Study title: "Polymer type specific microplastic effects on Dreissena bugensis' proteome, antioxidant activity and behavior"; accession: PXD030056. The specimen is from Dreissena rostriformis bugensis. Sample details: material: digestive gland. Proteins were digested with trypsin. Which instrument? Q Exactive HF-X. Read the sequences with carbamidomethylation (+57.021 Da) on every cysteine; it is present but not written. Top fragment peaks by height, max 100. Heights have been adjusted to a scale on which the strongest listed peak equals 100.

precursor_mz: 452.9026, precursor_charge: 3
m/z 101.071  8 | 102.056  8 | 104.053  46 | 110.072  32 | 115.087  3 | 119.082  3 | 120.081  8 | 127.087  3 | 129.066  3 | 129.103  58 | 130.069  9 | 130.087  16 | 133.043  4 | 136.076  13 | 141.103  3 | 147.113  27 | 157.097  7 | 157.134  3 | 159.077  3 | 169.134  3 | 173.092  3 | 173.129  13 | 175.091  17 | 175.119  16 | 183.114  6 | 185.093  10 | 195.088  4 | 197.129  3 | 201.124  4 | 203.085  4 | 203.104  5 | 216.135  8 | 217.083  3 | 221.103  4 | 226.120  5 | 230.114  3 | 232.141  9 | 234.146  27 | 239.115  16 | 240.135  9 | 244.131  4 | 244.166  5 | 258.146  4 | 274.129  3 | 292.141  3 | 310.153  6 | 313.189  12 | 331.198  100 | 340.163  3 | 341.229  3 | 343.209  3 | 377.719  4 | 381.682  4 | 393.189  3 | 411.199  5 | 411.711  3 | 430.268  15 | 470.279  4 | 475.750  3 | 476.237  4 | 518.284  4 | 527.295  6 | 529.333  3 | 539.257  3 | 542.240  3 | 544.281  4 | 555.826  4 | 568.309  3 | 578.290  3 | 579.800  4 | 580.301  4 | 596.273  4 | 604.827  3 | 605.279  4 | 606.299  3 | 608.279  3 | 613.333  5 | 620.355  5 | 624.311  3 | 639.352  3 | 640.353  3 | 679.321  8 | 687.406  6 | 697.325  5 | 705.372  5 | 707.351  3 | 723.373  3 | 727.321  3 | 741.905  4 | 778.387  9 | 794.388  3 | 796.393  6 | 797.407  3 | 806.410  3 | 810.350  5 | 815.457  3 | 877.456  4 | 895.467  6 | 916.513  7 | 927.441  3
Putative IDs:
1) MATHTQGTVVPSK (near certain)
Modifications: none; Intensity explained: 65%; Backbone bonds with an ion: 12 of 12; Neutral mass: 1355.686 Da
Annotated peaks: 101.071 [imm Q], 104.053 [imm M], 110.072 [imm H], 129.103 [y1-H2O], 130.087 [y1-NH3], 147.113 [y1], 157.097 [y3-H2O++], 159.077 [GT internal], 169.134 [VP-CO internal], 173.092 [AT internal], 173.129 [TV-CO internal], 175.091 [a2], 183.114 [TV-H2O internal], 185.093 [PS internal], 197.129 [VP internal], 201.124 [TV internal], 203.085 [b2], 216.135 [y2-H2O], 221.103 [b4++], 230.114 [TQ internal], 234.146 [y2], 239.115 [TH internal], 240.135 [GTV-H2O internal], 258.146 [GTV internal], 292.141 [ATH-H2O internal], 310.153 [ATH internal], 313.189 [y3-H2O], 331.198 [y3], 340.163 [THT internal], 411.199 [ATHT internal], 430.268 [y4], 518.284 [y10-H2O++], 527.295 [y10++], 529.333 [y5], 542.240 [b5], 613.333 [y12++], 687.406 [y7], 727.321 [b7], 916.513 [y9], 927.441 [b9]